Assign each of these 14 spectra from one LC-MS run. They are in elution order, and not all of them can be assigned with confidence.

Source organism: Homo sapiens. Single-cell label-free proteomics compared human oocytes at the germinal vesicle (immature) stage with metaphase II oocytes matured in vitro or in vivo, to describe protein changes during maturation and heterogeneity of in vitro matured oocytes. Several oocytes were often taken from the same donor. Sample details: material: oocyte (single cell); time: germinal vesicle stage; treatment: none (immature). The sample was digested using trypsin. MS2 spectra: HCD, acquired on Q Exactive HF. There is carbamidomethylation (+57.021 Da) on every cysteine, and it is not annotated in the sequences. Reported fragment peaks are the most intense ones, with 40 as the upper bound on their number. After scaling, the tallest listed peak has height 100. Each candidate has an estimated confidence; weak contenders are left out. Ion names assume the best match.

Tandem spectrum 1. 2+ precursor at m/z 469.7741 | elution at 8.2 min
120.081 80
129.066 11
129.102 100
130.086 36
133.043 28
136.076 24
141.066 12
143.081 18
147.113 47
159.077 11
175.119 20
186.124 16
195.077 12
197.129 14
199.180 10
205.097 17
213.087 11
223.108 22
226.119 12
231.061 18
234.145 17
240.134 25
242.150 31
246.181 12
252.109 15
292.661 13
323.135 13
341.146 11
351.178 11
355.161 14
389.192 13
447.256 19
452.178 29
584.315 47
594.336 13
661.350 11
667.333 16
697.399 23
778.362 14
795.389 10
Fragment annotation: 147.113 y1 | 234.145 y2 | 447.256 y4 | 584.315 y5 | 292.661 y5^2 | 697.399 y6 | 129.066 b2 | 242.150 b3 | 129.102 y1-H2O | 130.086 y1-NH3 | 351.178 HNV internal
Candidates: {"GALIHNVSK": "high"}
PTMs: none
Calculated monoisotopic mass: 937.5345 Da
Backbone bonds with an ion: 6 of 8
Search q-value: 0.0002
Source protein: 1-phosphatidylinositol 4,5-bisphosphate phosphodiesterase gamma-2 (PLCG2, P16885)
Precursor neutral mass: 937.534 Da

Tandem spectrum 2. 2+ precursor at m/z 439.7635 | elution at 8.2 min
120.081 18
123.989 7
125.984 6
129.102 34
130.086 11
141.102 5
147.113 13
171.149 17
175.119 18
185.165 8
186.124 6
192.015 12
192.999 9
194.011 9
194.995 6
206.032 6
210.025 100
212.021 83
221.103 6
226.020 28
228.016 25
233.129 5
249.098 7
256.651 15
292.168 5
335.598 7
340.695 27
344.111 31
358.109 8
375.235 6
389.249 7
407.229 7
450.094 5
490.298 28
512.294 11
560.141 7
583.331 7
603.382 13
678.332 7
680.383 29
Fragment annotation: 175.119 y1 | 375.235 y3 | 512.294 y4 | 256.651 y4^2 | 583.331 y5 | 292.168 y5^2 | 680.383 y6 | 340.695 y6^2 | 171.149 a2
Candidates: {"VVPAHLSR": "high"}
PTMs: none
Calculated monoisotopic mass: 877.5134 Da
Backbone bonds with an ion: 5 of 7
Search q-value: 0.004
Source protein: Histone H1.8 (H1-8, Q8IZA3)
Precursor neutral mass: 877.512 Da

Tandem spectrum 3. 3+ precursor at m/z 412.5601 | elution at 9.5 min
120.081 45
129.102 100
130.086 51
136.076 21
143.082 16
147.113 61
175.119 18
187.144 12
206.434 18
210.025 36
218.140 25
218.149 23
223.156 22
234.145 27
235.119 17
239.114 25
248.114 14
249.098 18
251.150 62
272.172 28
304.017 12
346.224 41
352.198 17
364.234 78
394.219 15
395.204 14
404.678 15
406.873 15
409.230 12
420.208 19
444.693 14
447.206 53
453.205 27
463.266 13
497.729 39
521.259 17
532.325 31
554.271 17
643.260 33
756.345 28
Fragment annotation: 175.119 y1 | 272.172 y2 | 409.230 y3 | 120.081 F immonium
Candidates: {"FSHLTQLHPR": "fairly high"}
PTMs: none
Calculated monoisotopic mass: 1234.6571 Da
Backbone bonds with an ion: 3 of 9
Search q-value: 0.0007
Source protein: Protein PAT1 homolog 2 (PATL2, C9JE40)
Precursor neutral mass: 1234.658 Da

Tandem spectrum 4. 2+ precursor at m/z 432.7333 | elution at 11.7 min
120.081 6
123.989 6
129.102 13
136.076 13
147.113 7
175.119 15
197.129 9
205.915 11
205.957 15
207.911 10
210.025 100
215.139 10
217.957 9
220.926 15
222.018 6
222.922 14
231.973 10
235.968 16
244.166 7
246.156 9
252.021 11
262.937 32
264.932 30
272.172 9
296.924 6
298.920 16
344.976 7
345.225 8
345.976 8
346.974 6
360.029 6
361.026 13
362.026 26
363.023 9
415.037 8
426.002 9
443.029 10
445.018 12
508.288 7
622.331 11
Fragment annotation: 175.119 y1 | 246.156 y2 | 345.225 y3 | 508.288 y4 | 622.331 y5 | 215.139 a2 | 136.076 Y immonium
Candidates: {"ELNYVAR": "fairly high"}
PTMs: none
Calculated monoisotopic mass: 863.4501 Da
Backbone bonds with an ion: 5 of 6
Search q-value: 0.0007
Source protein: Bis(5'-nucleosyl)-tetraphosphatase [asymmetrical] (NUDT2, P50583)
Precursor neutral mass: 863.452 Da

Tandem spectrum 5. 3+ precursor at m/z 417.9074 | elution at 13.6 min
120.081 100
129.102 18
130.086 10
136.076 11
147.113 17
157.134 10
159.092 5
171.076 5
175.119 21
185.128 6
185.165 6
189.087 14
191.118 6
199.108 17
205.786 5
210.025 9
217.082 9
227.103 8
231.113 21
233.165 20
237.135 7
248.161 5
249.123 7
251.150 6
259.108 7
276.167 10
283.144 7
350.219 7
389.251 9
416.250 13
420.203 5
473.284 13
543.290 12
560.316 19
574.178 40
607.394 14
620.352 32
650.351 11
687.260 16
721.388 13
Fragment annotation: 147.113 y1 | 248.161 y2 | 350.219 b3 | 129.102 y1-H2O | 130.086 y1-NH3 | 185.165 a2
Candidates: {"LVHLEGNQLTK": "fairly high"}
PTMs: none
Calculated monoisotopic mass: 1250.6983 Da
Backbone bonds with an ion: 3 of 10
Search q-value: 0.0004
Source protein: Immunoglobulin superfamily member 10 (IGSF10, Q6WRI0)
Precursor neutral mass: 1250.700 Da

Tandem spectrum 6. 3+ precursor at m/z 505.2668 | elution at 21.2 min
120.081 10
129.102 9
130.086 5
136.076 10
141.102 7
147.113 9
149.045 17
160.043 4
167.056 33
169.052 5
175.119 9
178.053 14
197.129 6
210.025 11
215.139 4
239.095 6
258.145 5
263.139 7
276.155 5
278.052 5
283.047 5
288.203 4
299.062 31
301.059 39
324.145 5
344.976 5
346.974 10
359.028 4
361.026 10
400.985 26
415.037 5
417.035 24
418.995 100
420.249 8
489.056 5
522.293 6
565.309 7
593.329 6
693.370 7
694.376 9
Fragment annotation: 175.119 y1 | 565.309 y4 | 693.370 y5 | 136.076 Y immonium
Candidates: {"GHNQATVLQNLYR": "medium"}
Precursor neutral mass: 1512.779 Da

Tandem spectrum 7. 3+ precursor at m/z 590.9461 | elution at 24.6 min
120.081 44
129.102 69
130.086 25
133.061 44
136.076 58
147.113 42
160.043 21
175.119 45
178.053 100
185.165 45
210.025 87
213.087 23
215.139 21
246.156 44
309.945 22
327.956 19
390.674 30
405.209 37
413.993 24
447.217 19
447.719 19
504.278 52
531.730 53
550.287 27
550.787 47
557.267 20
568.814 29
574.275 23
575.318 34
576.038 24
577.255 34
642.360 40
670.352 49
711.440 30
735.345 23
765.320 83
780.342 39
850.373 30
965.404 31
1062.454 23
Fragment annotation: 175.119 y1 | 246.156 y2 | 577.255 y5 | 765.320 y7 | 780.342 b6 | 390.674 b6^2 | 447.217 b7^2 | 136.076 Y immonium | 447.719 b7^2+i
Candidates: {"NHHYVELLGMSEDAR": "fairly high"}
PTMs: none
Calculated monoisotopic mass: 1769.8155 Da
Backbone bonds with an ion: 6 of 14
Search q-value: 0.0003
Source protein: NACHT, LRR and PYD domains-containing protein 14 (NLRP14, Q86W24)
Precursor neutral mass: 1769.816 Da

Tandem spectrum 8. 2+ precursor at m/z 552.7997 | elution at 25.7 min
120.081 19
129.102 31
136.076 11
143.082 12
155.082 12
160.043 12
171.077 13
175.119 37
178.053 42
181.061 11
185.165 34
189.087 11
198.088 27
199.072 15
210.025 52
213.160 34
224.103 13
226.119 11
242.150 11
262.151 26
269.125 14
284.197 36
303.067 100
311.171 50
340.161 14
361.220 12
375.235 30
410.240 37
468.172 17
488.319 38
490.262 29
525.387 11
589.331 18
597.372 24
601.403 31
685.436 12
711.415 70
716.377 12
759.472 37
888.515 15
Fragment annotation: 175.119 y1 | 262.151 y2 | 375.235 y3 | 488.319 y4 | 601.403 y5 | 759.472 y7 | 888.515 y8 | 199.072 b2-H2O | 189.087 a2
Candidates: {"ESEGTLLLSR": "high"}
PTMs: none
Calculated monoisotopic mass: 1103.5823 Da
Backbone bonds with an ion: 7 of 9
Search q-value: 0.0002
Source protein: Tudor and KH domain-containing protein (TDRKH, Q9Y2W6)
Precursor neutral mass: 1103.585 Da

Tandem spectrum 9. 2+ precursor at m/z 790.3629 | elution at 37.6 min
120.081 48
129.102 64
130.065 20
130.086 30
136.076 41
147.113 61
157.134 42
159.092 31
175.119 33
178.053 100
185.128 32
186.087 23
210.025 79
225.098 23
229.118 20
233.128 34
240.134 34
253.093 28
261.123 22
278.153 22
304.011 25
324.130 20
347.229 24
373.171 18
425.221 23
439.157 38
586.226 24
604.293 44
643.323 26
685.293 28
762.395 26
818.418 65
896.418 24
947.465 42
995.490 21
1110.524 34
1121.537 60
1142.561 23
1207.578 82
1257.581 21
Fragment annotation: 175.119 y1 | 1121.537 y9 | 685.293 b7-H2O | 120.081 F immonium | 159.092 W immonium
Candidates: {"SDANAPFAQWSTER": "low"}
Precursor neutral mass: 1578.711 Da

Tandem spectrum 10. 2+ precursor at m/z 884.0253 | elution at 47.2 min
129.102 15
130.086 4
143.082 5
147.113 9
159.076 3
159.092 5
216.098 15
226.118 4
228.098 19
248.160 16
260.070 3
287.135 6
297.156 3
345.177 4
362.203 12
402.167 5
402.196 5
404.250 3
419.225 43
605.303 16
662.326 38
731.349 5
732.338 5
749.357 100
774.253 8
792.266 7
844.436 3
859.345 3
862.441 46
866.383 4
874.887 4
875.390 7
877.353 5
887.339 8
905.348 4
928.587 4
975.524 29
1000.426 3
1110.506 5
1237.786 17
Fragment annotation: 147.113 y1 | 404.250 y4 | 928.587 y9 | 1237.786 y12 | 216.098 b2 | 287.135 b3 | 129.102 y1-H2O | 130.086 y1-NH3
Candidates: {"SQADKPVLAIQVLGTVK": "fairly high"}
PTMs: none
Calculated monoisotopic mass: 1766.0302 Da
Backbone bonds with an ion: 6 of 16
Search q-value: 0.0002
Source protein: Y-box-binding protein 2 (YBX2, Q9Y2T7)
Precursor neutral mass: 1766.036 Da

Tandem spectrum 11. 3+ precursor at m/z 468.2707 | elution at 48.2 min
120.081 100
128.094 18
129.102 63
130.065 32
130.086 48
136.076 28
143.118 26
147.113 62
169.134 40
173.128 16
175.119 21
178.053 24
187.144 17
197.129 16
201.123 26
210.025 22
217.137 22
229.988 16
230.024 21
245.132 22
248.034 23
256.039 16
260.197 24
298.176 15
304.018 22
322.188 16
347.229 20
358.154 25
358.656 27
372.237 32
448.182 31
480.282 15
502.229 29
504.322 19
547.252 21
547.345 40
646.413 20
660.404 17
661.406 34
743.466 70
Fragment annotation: 147.113 y1 | 347.229 y3 | 547.345 y5 | 646.413 y6 | 743.466 y7 | 372.237 y7^2 | 448.182 b4 | 547.252 b5 | 129.102 y1-H2O | 130.086 y1-NH3 | 298.176 PVT internal | 120.081 F immonium
Candidates: {"FGNEVIPVTVTVK": "high"}
PTMs: none
Calculated monoisotopic mass: 1401.7868 Da
Backbone bonds with an ion: 7 of 12
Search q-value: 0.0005
Source protein: Acetyl-CoA acetyltransferase, mitochondrial (ACAT1, P24752)
Precursor neutral mass: 1401.790 Da

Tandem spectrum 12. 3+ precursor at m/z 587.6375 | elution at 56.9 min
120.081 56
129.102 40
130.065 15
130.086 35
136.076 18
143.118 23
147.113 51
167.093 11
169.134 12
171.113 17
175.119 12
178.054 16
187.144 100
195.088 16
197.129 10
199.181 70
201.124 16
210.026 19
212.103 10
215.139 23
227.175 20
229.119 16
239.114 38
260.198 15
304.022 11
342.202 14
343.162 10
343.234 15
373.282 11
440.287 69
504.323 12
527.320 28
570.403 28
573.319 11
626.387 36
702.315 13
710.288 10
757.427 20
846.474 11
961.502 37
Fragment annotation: 147.113 y1 | 343.234 y3 | 440.287 y4 | 527.320 y5 | 626.387 y6 | 757.427 y7 | 171.113 b2 | 129.102 y1-H2O | 130.086 y1-NH3 | 702.315 b7-H2O | 143.118 a2
Candidates: {"VASM[Oxidation]DSIGNLMVSPPVK": "fairly high"}
PTMs: oxidation on M4
Calculated monoisotopic mass: 1759.8848 Da
Backbone bonds with an ion: 7 of 16
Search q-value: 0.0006
Source protein: Inactive protein-arginine deiminase type-6 (PADI6, Q6TGC4)
Precursor neutral mass: 1759.891 Da

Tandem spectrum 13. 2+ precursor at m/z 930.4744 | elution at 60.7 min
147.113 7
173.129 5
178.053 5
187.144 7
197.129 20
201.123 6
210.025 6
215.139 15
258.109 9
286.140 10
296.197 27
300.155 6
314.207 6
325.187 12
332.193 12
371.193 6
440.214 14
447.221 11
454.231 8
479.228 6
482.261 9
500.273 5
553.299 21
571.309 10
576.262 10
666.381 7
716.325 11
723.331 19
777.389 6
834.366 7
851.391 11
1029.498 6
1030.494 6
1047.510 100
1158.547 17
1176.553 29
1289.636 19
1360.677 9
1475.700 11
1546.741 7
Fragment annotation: 147.113 y1 | 332.193 y3 | 447.221 y4 | 576.262 y5 | 723.331 y6 | 851.391 y7 | 1047.510 y9 | 1176.553 y10 | 1289.636 y11 | 1360.677 y12 | 1475.700 y13 | 1546.741 y14 | 215.139 b2 | 314.207 b3 | 500.273 b5 | 571.309 b6 | 834.366 y7-NH3 | 1029.498 y9-H2O | 1158.547 y10-H2O | 197.129 b2-H2O | 296.197 b3-H2O | 482.261 b5-H2O | 553.299 b6-H2O | 666.381 b7-H2O | 187.144 a2 | 173.129 TV-CO internal | 201.123 TV internal | 258.109 ADA internal | 286.140 VAD internal | 300.155 DAL internal | 325.187 PVQ internal | 371.193 ADAL internal | 454.231 EPVQ internal | 716.325 PVQFED internal | 1030.494 y9-H2O+i
Candidates: {"LTVADALEPVQFEDGQK": "high"}
PTMs: none
Calculated monoisotopic mass: 1858.9313 Da
Backbone bonds with an ion: 13 of 16
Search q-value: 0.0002
Source protein: cAMP-dependent protein kinase type I-alpha regulatory subunit (PRKAR1A, P10644)
Precursor neutral mass: 1858.934 Da

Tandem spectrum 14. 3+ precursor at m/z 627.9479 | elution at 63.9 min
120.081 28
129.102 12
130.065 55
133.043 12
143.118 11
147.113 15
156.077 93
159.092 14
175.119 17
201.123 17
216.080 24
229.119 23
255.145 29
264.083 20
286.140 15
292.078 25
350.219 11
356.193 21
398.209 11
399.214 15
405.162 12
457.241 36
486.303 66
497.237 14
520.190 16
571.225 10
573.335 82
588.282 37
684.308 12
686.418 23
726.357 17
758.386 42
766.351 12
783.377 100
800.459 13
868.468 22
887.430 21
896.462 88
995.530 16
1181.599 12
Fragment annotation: 175.119 y1 | 486.303 y4 | 573.335 y5 | 686.418 y6 | 800.459 y7 | 292.078 b2 | 405.162 b3 | 520.190 b4 | 133.043 a1 | 264.083 a2 | 286.140 SPT internal | 159.092 W immonium
Candidates: {"CMLDWTDCNLSPTLR": "high"}
PTMs: only the fixed ones
Calculated monoisotopic mass: 1880.8219 Da
Backbone bonds with an ion: 8 of 14
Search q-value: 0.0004
Source protein: NACHT, LRR and PYD domains-containing protein 7 (NLRP7, Q8WX94)
Precursor neutral mass: 1880.822 Da